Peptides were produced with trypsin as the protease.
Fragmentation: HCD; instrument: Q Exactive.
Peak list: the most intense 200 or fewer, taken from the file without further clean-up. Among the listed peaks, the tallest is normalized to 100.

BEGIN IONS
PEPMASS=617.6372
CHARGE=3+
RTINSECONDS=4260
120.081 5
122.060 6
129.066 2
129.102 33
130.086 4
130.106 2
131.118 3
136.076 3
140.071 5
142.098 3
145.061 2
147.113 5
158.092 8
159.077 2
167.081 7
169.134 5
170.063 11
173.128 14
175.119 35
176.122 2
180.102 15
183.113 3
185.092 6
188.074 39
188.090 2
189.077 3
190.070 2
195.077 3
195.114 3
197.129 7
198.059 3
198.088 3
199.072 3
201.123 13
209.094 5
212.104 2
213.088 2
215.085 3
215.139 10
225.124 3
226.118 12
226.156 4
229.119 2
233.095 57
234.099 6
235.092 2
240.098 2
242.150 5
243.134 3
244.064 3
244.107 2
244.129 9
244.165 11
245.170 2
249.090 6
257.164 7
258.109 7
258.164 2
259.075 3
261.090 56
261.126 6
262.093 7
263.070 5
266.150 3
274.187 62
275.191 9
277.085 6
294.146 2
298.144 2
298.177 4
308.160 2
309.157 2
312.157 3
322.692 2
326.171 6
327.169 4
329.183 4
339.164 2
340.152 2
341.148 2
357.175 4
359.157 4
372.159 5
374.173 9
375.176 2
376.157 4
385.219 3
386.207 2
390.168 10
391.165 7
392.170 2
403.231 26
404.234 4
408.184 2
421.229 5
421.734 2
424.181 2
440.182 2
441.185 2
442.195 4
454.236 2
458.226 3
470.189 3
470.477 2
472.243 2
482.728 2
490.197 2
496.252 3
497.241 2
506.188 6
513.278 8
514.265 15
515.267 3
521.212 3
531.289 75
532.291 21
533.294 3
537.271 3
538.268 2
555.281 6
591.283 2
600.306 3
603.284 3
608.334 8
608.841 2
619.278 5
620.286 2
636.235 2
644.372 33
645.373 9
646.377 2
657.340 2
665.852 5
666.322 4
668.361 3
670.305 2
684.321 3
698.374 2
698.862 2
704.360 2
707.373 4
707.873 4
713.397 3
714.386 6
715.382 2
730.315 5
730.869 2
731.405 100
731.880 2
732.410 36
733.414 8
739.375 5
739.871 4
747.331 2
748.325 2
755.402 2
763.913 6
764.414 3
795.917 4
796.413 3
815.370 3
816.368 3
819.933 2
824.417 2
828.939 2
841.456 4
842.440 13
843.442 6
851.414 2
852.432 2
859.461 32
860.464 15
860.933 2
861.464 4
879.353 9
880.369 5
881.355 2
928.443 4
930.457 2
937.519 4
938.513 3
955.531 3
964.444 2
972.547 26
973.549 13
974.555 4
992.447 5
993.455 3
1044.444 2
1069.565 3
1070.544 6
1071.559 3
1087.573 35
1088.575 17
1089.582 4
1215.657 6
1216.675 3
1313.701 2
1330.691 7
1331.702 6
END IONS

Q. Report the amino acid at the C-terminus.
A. The residue is arginine (R).

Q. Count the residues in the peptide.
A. 15 residues in total.

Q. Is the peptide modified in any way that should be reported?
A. Yes, it is modified: oxidation on M4.

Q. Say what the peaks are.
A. y_1-NH3 = 158.092; int SI-CO = 173.128; y_1 = 175.119; y_1 13C = 176.122; int SI-H2O = 183.113; int SI = 201.123; int EI-CO = 215.139; int EI-H2O = 225.124; int DL = 229.119; a_2 = 233.095; a_2 13C = 234.099; int QE-H2O = 240.098; int LQ = 242.150; int EI = 243.134; int DK = 244.129; y_2-NH3 = 257.164; int QE = 258.109; y_2-NH3 13C = 258.164; b_2 = 261.090; int IM(+15.99) = 261.126; b_2 13C = 262.093; int M(+15.99)D = 263.070; y_4++ = 266.150; y_2 = 274.187; y_2 13C = 275.191; y_5++ = 322.692; int LQS = 329.183; int DLQ = 357.175; int DKD = 359.157; int EIM(+15.99)-H2O = 372.159; b_3 = 374.173; b_3 13C = 375.176; int IM(+15.99)D = 376.157; y_3-H2O = 385.219; y_3-NH3 = 386.207; int EIM(+15.99) = 390.168; int M(+15.99)DK = 391.165; int M(+15.99)DK 13C = 392.170; y_3 = 403.231; y_3 13C = 404.234; y_7-H2O++ = 421.229; y_7-H2O++ 13C = 421.734; b_7++ = 440.182; int SIQE = 458.226; int DKDL = 472.243; int M(+15.99)DKD = 506.188; y_4-H2O = 513.278; y_4-NH3 = 514.265; y_4-NH3 13C = 515.267; b_4 = 521.212; y_4 = 531.289; y_4 13C = 532.291; y_4 13C2 = 533.294; y_10++ = 608.334; y_10++ 13C = 608.841; b_5 = 636.235; y_5 = 644.372; y_5 13C = 645.373; y_5 13C2 = 646.377; y_11-NH3++ = 657.340; y_11++ = 665.852; y_12-CH4SO++ = 707.373; y_12-CH4SO++ 13C = 707.873; y_6-H2O = 713.397; y_6-NH3 = 714.386; y_6 = 731.405; y_6 13C = 732.410; y_6 13C2 = 733.414; y_12++ = 739.375; y_12++ 13C = 739.871; y_13-CH4SO++ = 763.913; y_13-CH4SO++ 13C = 764.414; y_13++ = 795.917; y_13++ 13C = 796.413; y_7-H2O = 841.456; y_7-NH3 = 842.440; y_7-NH3 13C = 843.442; y_7 = 859.461; y_7 13C = 860.464; y_7 13C2 = 861.464; b_7 = 879.353; b_8-CH4SO = 928.443; y_8-NH3 = 955.531; a_8 = 964.444; y_8 = 972.547; y_8 13C = 973.549; y_8 13C2 = 974.555; b_8 = 992.447; b_8 13C = 993.455; y_9-H2O = 1069.565; y_9-NH3 = 1070.544; y_9 = 1087.573; y_9 13C = 1088.575; y_9 13C2 = 1089.582; y_10 = 1215.657; y_11 = 1330.691; y_11 13C = 1331.702

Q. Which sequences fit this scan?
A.
#1 MEIM(+15.99)DKDLQSIQEVR: firm, 98%

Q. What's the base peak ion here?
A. m/z 731.405 is labelled y_6, which refers to the last 6 residues (SIQEVR), charge 1+.

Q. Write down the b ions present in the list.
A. b2, b3, b4, b5, b7 and b8.

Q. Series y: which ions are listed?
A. y1, y2, y3, y4, y5, y6, y7, y8, y9, y10, y11, y12 and y13.

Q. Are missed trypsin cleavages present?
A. 1, namely after K6.